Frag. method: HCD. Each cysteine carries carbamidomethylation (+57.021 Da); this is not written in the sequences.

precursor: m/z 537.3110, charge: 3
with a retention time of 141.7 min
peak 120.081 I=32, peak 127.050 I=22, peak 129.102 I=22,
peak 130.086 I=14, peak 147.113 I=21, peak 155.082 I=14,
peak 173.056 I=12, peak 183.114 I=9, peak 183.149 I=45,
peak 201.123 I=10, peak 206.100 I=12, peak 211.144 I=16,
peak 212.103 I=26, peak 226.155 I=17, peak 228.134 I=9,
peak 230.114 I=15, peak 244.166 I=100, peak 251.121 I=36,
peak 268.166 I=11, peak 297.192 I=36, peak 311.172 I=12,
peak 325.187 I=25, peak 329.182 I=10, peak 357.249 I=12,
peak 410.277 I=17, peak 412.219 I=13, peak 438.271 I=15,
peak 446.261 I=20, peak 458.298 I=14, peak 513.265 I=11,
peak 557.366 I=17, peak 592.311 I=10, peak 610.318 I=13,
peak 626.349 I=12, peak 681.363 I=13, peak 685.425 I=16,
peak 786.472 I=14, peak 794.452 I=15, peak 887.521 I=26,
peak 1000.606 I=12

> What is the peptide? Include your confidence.
* GDLGGPIITTQVTIPK: very high

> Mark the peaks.
y2 at 244.166, internal-GGP at 212.103, y8 at 887.521, internal-LGGP at 325.187, y1-H2O at 129.102, y1 at 147.113, y5 at 557.366, y2-H2O at 226.155, y6 at 685.425, y4 at 458.298, y7 at 786.472, y1-NH3 at 130.086, b7 at 610.318, b2 at 173.056, y9 at 1000.606, y3 at 357.249, internal-TQV-H2O at 311.172, internal-GPI at 268.166, internal-TQV at 329.182, b7-H2O at 592.311, internal-LGG at 228.134